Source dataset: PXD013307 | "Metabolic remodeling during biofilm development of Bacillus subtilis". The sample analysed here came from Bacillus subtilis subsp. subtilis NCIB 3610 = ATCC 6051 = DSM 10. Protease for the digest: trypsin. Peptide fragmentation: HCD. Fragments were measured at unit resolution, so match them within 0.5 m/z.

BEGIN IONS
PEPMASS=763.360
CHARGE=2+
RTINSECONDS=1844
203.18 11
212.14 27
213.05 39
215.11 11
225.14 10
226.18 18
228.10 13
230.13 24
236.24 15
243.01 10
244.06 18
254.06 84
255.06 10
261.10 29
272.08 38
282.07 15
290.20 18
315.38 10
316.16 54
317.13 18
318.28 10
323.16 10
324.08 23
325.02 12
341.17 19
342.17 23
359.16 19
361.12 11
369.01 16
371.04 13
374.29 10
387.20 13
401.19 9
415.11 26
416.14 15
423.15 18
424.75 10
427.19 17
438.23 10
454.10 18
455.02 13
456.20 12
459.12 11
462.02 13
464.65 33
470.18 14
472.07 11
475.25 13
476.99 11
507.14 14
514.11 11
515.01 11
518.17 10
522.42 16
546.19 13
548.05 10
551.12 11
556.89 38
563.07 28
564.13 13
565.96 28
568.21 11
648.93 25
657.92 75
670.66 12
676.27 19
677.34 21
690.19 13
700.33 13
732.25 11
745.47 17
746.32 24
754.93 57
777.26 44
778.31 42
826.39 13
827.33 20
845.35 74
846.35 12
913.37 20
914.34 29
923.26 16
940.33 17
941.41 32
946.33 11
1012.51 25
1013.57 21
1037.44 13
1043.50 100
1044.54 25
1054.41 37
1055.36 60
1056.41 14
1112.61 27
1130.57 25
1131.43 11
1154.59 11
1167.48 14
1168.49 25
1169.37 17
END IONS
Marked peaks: {"290.20": "y2", "563.07": "y5", "676.27": "y6", "777.26": "y7", "940.33": "y8", "1054.41": "y9", "1167.48": "y10", "648.93": "y11²⁺", "230.13": "b2", "359.16": "b3", "472.07": "b4", "459.12": "y4-NH3", "212.14": "b2-H2O", "213.05": "b2-NH3", "341.17": "b3-H2O", "342.17": "b3-NH3", "454.10": "b4-H2O", "568.21": "b5-H2O", "732.25": "b6-NH3", "946.33": "b8-NH3", "564.13": "y5 M+1"}
Proposed sequence: QTEINYTLSGEDR
ID confidence: 0.99
Elemental formula: C63H100N18O26
Intensity explained: 20%
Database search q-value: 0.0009
Protein match: Tyrosine--tRNA ligase 1 (tyrS1, P22326)
Precursor neutral mass: 1524.705 Da
Stretches of unproven order: Q1-T2, S9-E11, D12-R13